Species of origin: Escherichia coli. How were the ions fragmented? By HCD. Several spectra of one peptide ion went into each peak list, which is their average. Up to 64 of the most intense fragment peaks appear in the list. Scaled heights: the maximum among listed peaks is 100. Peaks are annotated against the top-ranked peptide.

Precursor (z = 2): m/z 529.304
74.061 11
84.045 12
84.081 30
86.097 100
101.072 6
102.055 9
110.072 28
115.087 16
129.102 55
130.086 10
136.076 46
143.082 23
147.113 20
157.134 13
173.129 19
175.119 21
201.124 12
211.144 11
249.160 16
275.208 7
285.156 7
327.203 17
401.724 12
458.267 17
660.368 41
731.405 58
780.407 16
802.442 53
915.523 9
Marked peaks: 147.113 [y1 +K], 275.208 [y2 +K], 660.368 [y7], 731.405 [y8 +A], 802.442 [y9 +A], 401.724 [y9^2+], 915.523 [y10 +L], 458.267 [y10^2+], 143.082 [b2 +AA], 327.203 [b4 +LA], 129.102 [y1-18], 130.086 [y1-17], 115.087 [a2], 84.045 [Imm-E-18], 84.081 [Imm-K-17], 86.097 [Imm-L/I], 102.055 [Imm-E]
ID: AALAAGGEAAKK (confidence 0.99)
Mods: none; Chemical formula: C45H80N14O15; Calculated monoisotopic mass: 1056.5928 Da; Protein: Protein YdgH (ydgH, P76177); Organism: Escherichia coli; Stretches of unproven order: G6-A10